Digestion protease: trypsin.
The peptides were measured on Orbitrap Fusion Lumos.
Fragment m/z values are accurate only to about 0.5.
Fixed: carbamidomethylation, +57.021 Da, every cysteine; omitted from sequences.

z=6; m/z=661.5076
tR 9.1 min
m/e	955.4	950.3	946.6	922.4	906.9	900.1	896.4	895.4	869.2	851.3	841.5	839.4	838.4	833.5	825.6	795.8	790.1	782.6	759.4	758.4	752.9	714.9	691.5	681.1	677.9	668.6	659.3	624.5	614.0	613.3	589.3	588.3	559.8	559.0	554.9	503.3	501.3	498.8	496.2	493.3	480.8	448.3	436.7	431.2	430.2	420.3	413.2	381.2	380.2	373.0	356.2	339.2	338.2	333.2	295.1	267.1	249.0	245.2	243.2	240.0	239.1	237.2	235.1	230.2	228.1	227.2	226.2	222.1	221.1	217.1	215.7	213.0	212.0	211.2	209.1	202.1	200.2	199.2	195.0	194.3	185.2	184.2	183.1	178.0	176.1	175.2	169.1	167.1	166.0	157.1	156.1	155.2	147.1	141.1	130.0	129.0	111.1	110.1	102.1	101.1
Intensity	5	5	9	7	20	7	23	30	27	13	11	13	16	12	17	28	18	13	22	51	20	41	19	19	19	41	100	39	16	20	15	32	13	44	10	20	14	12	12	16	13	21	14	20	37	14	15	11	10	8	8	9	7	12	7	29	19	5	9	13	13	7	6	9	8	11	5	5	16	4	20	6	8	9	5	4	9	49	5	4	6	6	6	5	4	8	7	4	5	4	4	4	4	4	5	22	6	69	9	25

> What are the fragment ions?
659.3: y7; 110.1: Imm-H; 758.4: y8; 199.2: a2; 559.0: b10++; 714.9: b19+++; 624.5: b11++; 430.2: y4; 588.3: y6; 895.4: y9; 759.4: y8 13C; 448.3: y9++; 215.7: y4++; 613.3: y12++; 681.1: b12++; 493.3: b4; 413.2: y4-NH3; 589.3: y6 13C; 501.3: y5; 851.3: b8; 498.8: y10++; 333.2: y3; 227.2: b2; 339.2: b6++ or b3-NH3; 175.2: y1; 356.2: b3; 338.2: b3-H2O; 209.1: b2-H2O; 245.2: y2-NH3

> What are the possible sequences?
LIEHPSSSHQMLSEIRPQAIEQVQTQTHVASAPASR (confidence 0.99)